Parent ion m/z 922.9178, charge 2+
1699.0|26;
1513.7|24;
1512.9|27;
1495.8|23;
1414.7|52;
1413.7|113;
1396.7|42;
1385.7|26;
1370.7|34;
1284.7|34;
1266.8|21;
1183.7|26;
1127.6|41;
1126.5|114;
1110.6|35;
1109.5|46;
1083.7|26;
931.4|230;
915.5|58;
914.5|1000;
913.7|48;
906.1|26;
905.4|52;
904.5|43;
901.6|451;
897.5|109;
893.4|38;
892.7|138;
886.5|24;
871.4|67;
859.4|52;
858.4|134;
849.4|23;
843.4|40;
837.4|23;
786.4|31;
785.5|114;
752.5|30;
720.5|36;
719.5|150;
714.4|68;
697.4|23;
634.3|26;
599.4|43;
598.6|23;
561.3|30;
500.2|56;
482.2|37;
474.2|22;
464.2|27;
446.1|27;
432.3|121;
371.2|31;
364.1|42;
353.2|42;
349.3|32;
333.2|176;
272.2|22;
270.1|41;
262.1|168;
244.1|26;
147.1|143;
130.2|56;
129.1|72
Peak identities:
147.1 → y(1)
262.1 → y(2)
333.2 → y(3)
432.3 → y(4)
561.3 → y(5)
719.5 → y(7)
931.4 → y(9)
837.4 → y(15)^2+
714.4 → b(5)
785.5 → b(6)
1126.5 → b(9)
1183.7 → b(10)
1284.7 → b(11)
1413.7 → b(12)
129.1 → y(1)-18
244.1 → y(2)-18
1370.7 → y(13)-18
697.4 → b(5)-17
897.5 → b(7)-17
1109.5 → b(9)-17
1396.7 → b(12)-17
886.5 → a(7)
1385.7 → a(12)
720.5 → y(7) isotope
786.4 → b(6) isotope
1110.6 → b(9)-17 isotope
1127.6 → b(9) isotope
1414.7 → b(12) isotope
Peptide: [+43.0058]-QREEQAEPDGTEVADK
Posterior probability: 0.65
Lower-ranked matches: something unlisted 0.35
Precursor neutral mass: 1843.821 Da

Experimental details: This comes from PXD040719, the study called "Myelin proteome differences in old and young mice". Derived from Mus musculus. Myelin isolated by sucrose gradient ultracentrifugation; SDS/DTT lysis, iodoacetamide alkylation, acetone precipitation, LysC/trypsin digestion, HLB desalting; nanoAcquity C18 nanoLC with Orbitrap Fusion Lumos, label-free DDA, MaxQuant iBAQ. Sample conditions: strain: C57BL/6J; material: sciatic nerve myelin fraction (pooled nerves); extract: myelin isolated by sucrose gradient ultracentrifugation. Proteins were subjected to digestion with trypsin. Instrument = Orbitrap Fusion Lumos; fragmentation = HCD. Fragment masses are of low resolution, good to about 0.5 m/z.